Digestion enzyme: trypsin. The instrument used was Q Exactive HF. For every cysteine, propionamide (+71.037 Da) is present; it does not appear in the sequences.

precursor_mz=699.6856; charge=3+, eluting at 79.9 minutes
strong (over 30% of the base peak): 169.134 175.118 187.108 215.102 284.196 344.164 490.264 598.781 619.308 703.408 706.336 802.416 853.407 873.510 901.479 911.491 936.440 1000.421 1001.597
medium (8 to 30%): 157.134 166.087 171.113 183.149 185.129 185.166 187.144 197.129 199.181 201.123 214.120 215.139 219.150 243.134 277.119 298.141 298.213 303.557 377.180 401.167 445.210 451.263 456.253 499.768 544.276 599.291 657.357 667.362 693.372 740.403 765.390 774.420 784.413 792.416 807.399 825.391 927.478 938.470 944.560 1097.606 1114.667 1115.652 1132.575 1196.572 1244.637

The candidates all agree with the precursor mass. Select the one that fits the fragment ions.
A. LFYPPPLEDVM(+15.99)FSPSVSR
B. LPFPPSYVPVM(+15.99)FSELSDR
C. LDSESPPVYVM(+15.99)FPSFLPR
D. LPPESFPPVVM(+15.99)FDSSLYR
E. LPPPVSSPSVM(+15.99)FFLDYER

Answer: B, LPFPPSYVPVM(+15.99)FSELSDR. The b and y ions that match come to 1 for A, 13 for B, 2 for C, 2 for D and 1 for E.

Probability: 0.99
Annotation: {"175.118": "y1 +R", "377.180": "y3 +SD", "490.264": "y4 +L", "619.308": "y5 +E", "706.336": "y6 +S", "853.407": "y7 +F", "1000.421": "y8 +M(+15.99)", "1196.572": "y10 +PV", "598.781": "y10²⁺", "802.416": "b7", "901.479": "b8 +V", "1097.606": "b10 +PV", "1244.637": "b11 +M(+15.99)", "936.440": "y8-CH4SO", "784.413": "b7-H2O", "183.149": "a2", "774.420": "a7", "344.164": "internal PVM(+15.99)", "445.210": "internal PPSY", "544.276": "internal PPSYV"}